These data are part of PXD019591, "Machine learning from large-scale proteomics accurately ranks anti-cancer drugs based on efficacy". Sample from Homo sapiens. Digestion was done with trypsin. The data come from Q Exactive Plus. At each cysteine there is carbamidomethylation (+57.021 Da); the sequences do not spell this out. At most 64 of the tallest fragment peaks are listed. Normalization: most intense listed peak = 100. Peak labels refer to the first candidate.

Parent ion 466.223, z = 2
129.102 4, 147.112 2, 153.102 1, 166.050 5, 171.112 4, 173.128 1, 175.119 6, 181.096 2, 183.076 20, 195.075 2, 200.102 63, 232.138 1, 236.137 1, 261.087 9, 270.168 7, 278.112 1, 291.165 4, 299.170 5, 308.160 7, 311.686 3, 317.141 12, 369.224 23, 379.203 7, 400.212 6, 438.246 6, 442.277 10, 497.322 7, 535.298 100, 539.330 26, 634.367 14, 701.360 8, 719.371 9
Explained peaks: y1 = 175.119, b2-NH3 = 195.075, y2 = 232.138, y5²⁺ = 270.168, y6-H3PO4²⁺ = 311.686, y4 = 442.277, y5 = 539.330
Top hit: NPT(+79.97)PPIGR 0.90
PTMs: phosphorylation on T3
Chemical formula: C37H63N12O14P
Calculated mass: 930.4324 Da
Bond coverage: 4 of 7
Order not fixed by the main ion series: N1-T3, P5-I6